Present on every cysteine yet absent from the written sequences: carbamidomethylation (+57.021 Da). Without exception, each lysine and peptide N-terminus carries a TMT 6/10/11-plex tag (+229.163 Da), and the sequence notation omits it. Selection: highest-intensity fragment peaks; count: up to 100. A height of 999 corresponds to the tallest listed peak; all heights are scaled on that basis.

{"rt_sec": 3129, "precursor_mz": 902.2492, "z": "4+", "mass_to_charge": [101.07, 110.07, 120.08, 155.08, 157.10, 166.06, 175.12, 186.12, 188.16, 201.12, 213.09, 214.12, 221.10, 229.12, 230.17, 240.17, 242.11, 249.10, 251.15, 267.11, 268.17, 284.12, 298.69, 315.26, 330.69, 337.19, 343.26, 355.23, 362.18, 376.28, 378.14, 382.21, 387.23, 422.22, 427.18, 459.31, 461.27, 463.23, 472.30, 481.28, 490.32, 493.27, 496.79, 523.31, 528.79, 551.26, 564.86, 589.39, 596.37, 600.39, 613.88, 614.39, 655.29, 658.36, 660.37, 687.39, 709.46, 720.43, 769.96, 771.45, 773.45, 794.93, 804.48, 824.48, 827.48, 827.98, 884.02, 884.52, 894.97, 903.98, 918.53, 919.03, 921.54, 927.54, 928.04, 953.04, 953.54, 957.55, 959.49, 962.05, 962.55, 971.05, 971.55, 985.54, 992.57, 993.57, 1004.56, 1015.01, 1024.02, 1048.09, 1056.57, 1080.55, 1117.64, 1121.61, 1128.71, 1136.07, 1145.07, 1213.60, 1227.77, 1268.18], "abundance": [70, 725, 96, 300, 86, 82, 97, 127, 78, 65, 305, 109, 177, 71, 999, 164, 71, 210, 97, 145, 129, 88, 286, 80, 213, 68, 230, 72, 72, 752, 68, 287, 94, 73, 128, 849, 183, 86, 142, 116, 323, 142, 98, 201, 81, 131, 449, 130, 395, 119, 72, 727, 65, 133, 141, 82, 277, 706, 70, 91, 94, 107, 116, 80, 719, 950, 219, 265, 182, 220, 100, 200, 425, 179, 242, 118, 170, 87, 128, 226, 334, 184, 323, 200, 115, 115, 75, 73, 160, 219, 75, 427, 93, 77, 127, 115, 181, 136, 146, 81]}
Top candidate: LEGEIKVPDVDISSPGINVEAPDIHM[+15.9949]K
Assignment confidence: 99%
Modifications: oxidation on M26; Chemical formula: C151[13C]12H268N35[15N]3O50S; Theoretical neutral mass: 3604.9631 Da; Error: +1.3 ppm; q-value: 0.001; Order not fixed by the main ion series: G3-E4, P8-D9, P15-G16, I17-E20, P22-D23
Peak identities:
m/z 110.07: imm. H
m/z 230.17: whole tag
m/z 242.11: int SPG
m/z 268.17: int PGI
m/z 284.12: int APD
m/z 298.69: y3-CH4SO^2
m/z 315.26: a1
m/z 330.69: y3^2
m/z 343.26: b1
m/z 355.23: y4-CH4SO^2
m/z 376.28: y1
m/z 382.21: int PGIN
m/z 387.23: y4^2
m/z 427.18: int PDVD
m/z 459.31: y2-CH4SO
m/z 461.27: y6-CH4SO^2
m/z 463.23: int PDIH
m/z 472.30: b2
m/z 481.28: int PGINV
m/z 493.27: y6^2
m/z 496.79: y7-CH4SO^2
m/z 523.31: y2
m/z 528.79: y7^2
m/z 564.86: b6^2
m/z 596.37: y3-CH4SO
m/z 600.39: int EIK
m/z 614.39: b7^2
m/z 658.36: b4
m/z 660.37: y3
m/z 709.46: y4-CH4SO
m/z 720.43: b9^2
m/z 769.96: b10^2
m/z 771.45: b5
m/z 773.45: y4
m/z 824.48: y5-CH4SO
m/z 827.48: b11^2
m/z 827.98: b11^2 13C
m/z 884.02: b12^2
m/z 884.52: b12^2 13C
m/z 918.53: b13-H2O^2
m/z 919.03: b13-NH3^2
m/z 921.54: y6-CH4SO
m/z 927.54: b13^2
m/z 928.04: b13^2 13C
m/z 962.05: b14-H2O^2
m/z 962.55: b14-NH3^2
m/z 971.05: b14^2
m/z 971.55: b14^2 13C
m/z 985.54: y6
m/z 992.57: y7-CH4SO
m/z 993.57: y7-CH4SO 13C
m/z 1048.09: b16^2
m/z 1056.57: y7
m/z 1121.61: y8-CH4SO
m/z 1128.71: b6
m/z 1227.77: b7

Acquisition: The specimen is from Mus musculus. Sample details: strain: C57BL/6 background; material: tibialis anterior muscle; health: mixed: healthy and Duchenne muscular dystrophy models; time: 80 weeks of age; multiplexed genotypes: wild type, mdx, mdx52 (3 mice each); fraction: IEF fraction 33. The proteins had been digested by trypsin. The peptide ions were fragmented by HCD; the mass spectrometer was Q Exactive.